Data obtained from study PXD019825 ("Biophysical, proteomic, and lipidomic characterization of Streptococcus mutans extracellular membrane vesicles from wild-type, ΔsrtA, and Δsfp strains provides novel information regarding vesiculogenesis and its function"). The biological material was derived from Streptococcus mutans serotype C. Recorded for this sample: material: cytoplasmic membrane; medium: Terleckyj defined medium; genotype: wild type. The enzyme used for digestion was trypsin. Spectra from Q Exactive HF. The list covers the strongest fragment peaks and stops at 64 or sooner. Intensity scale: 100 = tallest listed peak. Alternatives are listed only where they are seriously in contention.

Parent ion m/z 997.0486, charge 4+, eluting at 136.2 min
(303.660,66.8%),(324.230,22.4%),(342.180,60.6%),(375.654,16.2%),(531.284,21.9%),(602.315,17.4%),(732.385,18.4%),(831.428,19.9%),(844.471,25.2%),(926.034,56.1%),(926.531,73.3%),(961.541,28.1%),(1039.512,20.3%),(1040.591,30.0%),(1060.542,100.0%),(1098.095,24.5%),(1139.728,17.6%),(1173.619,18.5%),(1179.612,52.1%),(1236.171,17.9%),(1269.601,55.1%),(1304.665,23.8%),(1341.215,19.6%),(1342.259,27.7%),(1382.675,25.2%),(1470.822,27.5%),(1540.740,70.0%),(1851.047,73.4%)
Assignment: TVSKDTVITDIMPLIYDSAAPIAVTDDNNRLLGVIIK
Reliability: 90%
Elemental formula: C177H298N44O57S
Monoisotopic mass: 3984.1493 Da
Bonds covered: 13 of 36
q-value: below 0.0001
Taxon: Streptococcus mutans
Residues the ladder does not order: T1-D5, T6-I8, T9-D10, P13-L14, S18-A19, P21-V24, T25-D27, N28-K37
Identified fragments: y10 1139.728; y13 1470.822; y17 1851.047; y17(2+) 926.034; y18(2+) 961.541; y20(2+) 1040.591; y21(2+) 1098.095; y22(2+) 1179.612; y23(2+) 1236.171; y25(2+) 1341.215; b5 531.284; b8 844.471; b10 1060.542; b11 1173.619; b12 1304.665; int. IMP 342.180; int. PLIYD 602.315; y17(2+)+i 926.531